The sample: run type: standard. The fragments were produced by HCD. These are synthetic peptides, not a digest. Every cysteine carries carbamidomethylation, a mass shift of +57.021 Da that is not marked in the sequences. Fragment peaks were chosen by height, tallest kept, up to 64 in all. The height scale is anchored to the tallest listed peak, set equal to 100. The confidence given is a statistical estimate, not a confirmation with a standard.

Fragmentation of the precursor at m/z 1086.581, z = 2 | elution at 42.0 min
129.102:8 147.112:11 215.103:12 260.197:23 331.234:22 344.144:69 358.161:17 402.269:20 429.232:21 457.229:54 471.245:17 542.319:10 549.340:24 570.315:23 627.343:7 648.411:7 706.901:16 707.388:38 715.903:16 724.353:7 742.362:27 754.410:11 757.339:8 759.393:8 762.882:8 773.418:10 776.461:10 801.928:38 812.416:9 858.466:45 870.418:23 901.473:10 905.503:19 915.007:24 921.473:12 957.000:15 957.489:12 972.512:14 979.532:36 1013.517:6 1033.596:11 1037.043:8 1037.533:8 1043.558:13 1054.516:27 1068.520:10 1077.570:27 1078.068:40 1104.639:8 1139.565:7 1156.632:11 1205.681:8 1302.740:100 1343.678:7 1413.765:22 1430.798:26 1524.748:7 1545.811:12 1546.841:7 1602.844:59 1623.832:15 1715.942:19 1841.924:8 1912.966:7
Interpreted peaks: {"147.112": "y1 +K", "260.197": "y2 +L", "331.234": "y3 +A", "402.269": "y4 +A", "549.340": "y5 +F", "648.411": "y6 +V", "776.461": "y7 +Q", "905.503": "y8 +E", "1033.596": "y9 +K", "1104.639": "y10 +A", "1205.681": "y11 +T", "1302.740": "y12 +P", "1430.798": "y13 +Q", "715.903": "y13 2+", "1545.811": "y14 +D", "773.418": "y14 2+", "1602.844": "y15 +G", "801.928": "y15 2+", "1715.942": "y16 +L", "858.466": "y16 2+", "915.007": "y17 2+ +I", "979.532": "y18 2+ +E", "1037.043": "y19 2+ +D", "215.103": "b2 +VD", "344.144": "b3 +E", "457.229": "b4 +I", "570.315": "b5 +L", "627.343": "b6 +G", "742.362": "b7 +D", "870.418": "b8 +Q", "1068.520": "b10 +PT", "1139.565": "b11 +A", "1524.748": "b14 +KEQ", "762.882": "b14 2+", "1623.832": "b15 +V", "812.416": "b15 2+", "1841.924": "b17 +FA", "921.473": "b17 2+", "1912.966": "b18 +A", "957.000": "b18 2+", "1013.517": "b19 2+ +L", "129.102": "y1-H2O", "1413.765": "y13-NH3", "706.901": "y13-H2O 2+", "707.388": "y13-NH3 2+", "724.353": "b7-H2O", "429.232": "a4", "542.319": "a5", "1077.570": "p-H2O 2+", "1078.068": "p-NH3 2+", "358.161": "DEI internal", "471.245": "DEIL internal"}
Sequence: VDEILGDQPTAKEQVFAALK
Posterior probability: 99%
Modifications: none
Formula: C97H158N24O32
Calculated mass: 2171.1474 Da
Explained intensity: 89%
Measured neutral mass: 2171.147 Da
Residues whose order the peaks leave open: none